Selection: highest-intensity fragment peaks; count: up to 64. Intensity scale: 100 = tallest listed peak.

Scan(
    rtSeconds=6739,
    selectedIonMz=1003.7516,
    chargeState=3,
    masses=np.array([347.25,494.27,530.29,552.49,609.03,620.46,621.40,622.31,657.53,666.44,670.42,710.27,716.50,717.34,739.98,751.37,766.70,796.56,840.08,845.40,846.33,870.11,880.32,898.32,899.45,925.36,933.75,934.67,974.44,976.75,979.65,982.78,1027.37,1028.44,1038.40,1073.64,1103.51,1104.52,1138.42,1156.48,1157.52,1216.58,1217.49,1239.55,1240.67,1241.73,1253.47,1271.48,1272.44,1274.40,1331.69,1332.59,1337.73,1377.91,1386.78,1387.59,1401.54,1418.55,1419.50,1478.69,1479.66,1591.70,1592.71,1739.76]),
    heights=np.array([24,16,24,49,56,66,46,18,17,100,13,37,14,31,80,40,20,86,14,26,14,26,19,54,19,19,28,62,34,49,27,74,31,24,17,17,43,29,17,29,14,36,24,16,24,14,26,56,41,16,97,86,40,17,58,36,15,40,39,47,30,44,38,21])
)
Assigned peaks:
347.25,y3 +DGR
494.27,y4 +M(ox)
622.31,y5 +Q
751.37,y6 +E
898.32,y7 +M(ox)
1027.37,y8 +E
1156.48,y9 +E
1271.48,y10 +D
1418.55,y11 +F
766.70,y12^2 +L
840.08,y13^2 +F
717.34,b4
845.40,b5 +Q
974.44,b6 +E
1103.51,b7 +E
1216.58,b8 +L
1331.69,b9 +D
1478.69,b10 +F
1591.70,b11 +L
796.56,b11^2
870.11,b12^2 +F
880.32,y7-H2O
1138.42,y9-H2O
1253.47,y10-H2O
1401.54,y11-NH3
846.33,b5 isotope
899.45,y7 isotope
1028.44,y8 isotope
1104.52,b7 isotope
1157.52,y9 isotope
1217.49,b8 isotope
1272.44,y10 isotope
1332.59,b9 isotope
1419.50,y11 isotope
1479.66,b10 isotope
1592.71,b11 isotope
Peptide matches:
1. (tmt)-DQDEQEELDFLFDEEM(ox)EQM(ox)DGR (confidence 99%)
Mods: a TMT 6/10/11-plex tag on the N-terminus, oxidation on M16 and oxidation on M19; Formula: C121[13C]4H186N29[15N]O52S2; Theoretical neutral mass: 3008.2378 Da; Precursor error: -1.6 ppm; Backbone bonds with an ion: 16 of 21; Source protein: La-related protein 1 (LARP1, Q6PKG0); Precursor neutral mass: 3008.233 Da; Stretches of unproven order: D1-E4, D20-R22

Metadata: Origin (species): Homo sapiens. The sample: fraction: 2. For digestion, trypsin was used. Data were collected with CID fragmentation on Orbitrap Fusion Lumos. Fragment tolerance: 0.5 m/z.